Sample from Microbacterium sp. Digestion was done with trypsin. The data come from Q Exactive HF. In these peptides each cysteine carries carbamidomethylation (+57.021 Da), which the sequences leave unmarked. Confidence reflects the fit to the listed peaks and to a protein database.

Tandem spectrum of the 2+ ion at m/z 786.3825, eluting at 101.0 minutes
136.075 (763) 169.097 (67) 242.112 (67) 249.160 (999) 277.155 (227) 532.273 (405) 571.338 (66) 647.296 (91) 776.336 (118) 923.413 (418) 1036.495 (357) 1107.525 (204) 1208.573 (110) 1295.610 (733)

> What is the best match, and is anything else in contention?
YISTALFEDLRED
Match probability: 99%

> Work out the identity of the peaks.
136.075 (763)[imm Y] 169.097 (67)[unknown] 242.112 (67)[unknown] 249.160 (999)[a2] 277.155 (227)[b2] 532.273 (405)[y4] 571.338 (66)[unknown] 647.296 (91)[y5] 776.336 (118)[y6] 923.413 (418)[y7] 1036.495 (357)[y8] 1107.525 (204)[y9] 1208.573 (110)[y10] 1295.610 (733)[y11]

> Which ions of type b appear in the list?
b2.

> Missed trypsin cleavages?
1 missed, following R11.

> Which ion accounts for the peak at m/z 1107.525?
The peak at m/z 1107.525 is y9: the last 9 residues (ALFEDLRED), charge 1+.

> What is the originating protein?
Cysteine synthase A (cysK, A0ACD4B229, Microbacterium maritypicum), residues 300 to 312.